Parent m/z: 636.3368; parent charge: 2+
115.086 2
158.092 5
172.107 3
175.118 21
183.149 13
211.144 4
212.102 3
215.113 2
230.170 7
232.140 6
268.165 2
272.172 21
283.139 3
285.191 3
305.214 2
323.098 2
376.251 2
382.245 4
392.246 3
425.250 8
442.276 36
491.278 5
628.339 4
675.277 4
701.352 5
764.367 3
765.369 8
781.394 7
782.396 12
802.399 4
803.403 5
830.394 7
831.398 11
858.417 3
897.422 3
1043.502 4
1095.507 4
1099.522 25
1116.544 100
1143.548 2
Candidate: [TMTpro]-ADH[Oxidation]GEPIGR - fair
Precursor neutral mass: 1270.659 Da
Annotation: 158.092 -> y1-NH3, 175.118 -> y1, 215.113 -> y2-NH3, 232.140 -> y2, 268.165 -> int. PIG, 305.214 -> intact tag, 376.251 -> b1, 425.250 -> y4-NH3, 442.276 -> y4, 491.278 -> b2, 628.339 -> y6, 701.352 -> b4, 764.367 -> y7-NH3, 781.394 -> y7, 802.399 -> a5, 830.394 -> b5

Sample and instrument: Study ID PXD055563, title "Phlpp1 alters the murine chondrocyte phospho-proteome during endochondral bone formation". Derived from Mus musculus. Recorded for this sample: material: chondrocytes; extract: total protein (unenriched); fraction: 10. Enzyme used for proteolysis: trypsin. Analysis was carried out on Orbitrap Fusion Lumos.